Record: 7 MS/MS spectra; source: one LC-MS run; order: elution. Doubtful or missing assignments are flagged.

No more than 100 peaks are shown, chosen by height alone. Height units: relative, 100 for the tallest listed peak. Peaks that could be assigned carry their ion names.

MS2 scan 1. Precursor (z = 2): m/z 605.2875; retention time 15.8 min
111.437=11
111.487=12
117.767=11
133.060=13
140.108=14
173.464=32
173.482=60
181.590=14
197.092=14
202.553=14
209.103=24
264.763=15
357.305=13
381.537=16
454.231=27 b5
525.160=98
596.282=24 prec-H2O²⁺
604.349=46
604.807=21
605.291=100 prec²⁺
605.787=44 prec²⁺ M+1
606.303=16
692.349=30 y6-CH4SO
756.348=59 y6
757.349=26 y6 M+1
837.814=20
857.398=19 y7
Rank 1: (-17.03)-QAAVTPAM(+15.99)HER
How sure: very low
Measured neutral mass: 1208.560 Da

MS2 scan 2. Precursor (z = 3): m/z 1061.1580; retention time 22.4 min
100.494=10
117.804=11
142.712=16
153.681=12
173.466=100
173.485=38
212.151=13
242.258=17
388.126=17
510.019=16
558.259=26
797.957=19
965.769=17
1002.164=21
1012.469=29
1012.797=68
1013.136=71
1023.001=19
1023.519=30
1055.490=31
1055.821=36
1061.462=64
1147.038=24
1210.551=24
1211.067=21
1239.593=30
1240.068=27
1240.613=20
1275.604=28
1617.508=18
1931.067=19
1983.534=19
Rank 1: unidentified
Measured neutral mass: 3180.452 Da

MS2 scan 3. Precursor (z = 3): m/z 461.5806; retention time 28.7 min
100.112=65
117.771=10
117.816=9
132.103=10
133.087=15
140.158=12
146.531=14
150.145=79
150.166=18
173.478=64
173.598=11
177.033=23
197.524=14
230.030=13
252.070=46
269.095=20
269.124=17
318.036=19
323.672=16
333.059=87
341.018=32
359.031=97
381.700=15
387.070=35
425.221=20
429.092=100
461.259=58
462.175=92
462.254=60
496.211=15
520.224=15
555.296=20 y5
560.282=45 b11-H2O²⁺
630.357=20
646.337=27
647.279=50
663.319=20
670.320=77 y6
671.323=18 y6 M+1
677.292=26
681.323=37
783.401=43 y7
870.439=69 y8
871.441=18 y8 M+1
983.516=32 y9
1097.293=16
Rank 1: LGTQISIDDGHVK
How sure: fairly high
Modifications: none
Monoisotopic mass: 1381.7201 Da
Cleavages seen: 5 of 12
Measured neutral mass: 1381.720 Da

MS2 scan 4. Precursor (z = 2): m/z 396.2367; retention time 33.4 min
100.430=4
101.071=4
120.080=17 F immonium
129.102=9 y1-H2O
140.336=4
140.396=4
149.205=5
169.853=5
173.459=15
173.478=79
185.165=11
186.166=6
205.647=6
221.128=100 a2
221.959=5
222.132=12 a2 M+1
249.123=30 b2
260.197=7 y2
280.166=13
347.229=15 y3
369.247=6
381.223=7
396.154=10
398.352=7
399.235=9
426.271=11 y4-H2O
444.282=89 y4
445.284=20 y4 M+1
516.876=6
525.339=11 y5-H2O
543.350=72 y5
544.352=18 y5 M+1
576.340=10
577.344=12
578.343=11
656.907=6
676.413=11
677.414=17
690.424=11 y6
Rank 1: TFVPSLK
How sure: fairly high
Modifications: none
Monoisotopic mass: 790.4589 Da
Cleavages seen: 5 of 6
Measured neutral mass: 790.459 Da

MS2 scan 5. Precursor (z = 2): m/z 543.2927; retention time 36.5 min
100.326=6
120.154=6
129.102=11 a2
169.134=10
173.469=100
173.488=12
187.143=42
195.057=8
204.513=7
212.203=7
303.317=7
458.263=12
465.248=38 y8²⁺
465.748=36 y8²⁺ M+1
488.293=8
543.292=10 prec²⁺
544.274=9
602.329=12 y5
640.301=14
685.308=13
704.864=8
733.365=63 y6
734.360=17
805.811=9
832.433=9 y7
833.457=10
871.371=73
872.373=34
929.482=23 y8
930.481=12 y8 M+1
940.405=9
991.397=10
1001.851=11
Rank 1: GVPVMNLAER
How sure: fairly high
Modifications: none
Monoisotopic mass: 1084.5699 Da
Cleavages seen: 4 of 9
Measured neutral mass: 1084.571 Da

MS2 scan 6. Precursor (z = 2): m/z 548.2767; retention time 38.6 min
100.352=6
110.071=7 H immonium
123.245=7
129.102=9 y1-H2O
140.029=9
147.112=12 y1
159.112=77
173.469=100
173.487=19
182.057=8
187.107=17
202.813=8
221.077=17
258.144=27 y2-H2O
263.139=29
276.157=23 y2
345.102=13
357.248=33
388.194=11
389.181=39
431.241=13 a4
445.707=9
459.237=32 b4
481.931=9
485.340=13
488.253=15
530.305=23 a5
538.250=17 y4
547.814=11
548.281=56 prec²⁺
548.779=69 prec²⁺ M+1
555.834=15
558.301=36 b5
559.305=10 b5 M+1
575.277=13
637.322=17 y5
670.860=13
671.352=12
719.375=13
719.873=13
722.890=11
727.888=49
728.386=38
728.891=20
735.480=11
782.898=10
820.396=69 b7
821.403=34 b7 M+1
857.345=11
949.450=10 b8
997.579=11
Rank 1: (-17.03)-QPIHVFDEK
How sure: low
Measured neutral mass: 1094.539 Da

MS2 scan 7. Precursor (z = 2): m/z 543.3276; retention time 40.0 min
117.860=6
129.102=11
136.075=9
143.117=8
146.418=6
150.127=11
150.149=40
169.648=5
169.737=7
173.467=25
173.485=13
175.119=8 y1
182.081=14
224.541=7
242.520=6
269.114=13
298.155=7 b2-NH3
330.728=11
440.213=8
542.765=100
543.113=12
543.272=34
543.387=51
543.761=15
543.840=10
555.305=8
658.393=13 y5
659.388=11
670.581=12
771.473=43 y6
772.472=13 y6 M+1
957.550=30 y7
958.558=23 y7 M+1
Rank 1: KWILQIER
How sure: fairly high
Modifications: none
Monoisotopic mass: 1084.6393 Da
Cleavages seen: 4 of 7
Measured neutral mass: 1084.641 Da

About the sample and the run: The sample was obtained from Schizosaccharomyces japonicus. Sample details: material: vegetative cells; genotype: Pab2-TurboID fusion; treatment: bait: Pab2-TurboID proximity labeling; extract: streptavidin enrichment of biotinylated proteins. Proteins were cut into peptides with trypsin. Data were collected with HCD fragmentation on Orbitrap Fusion.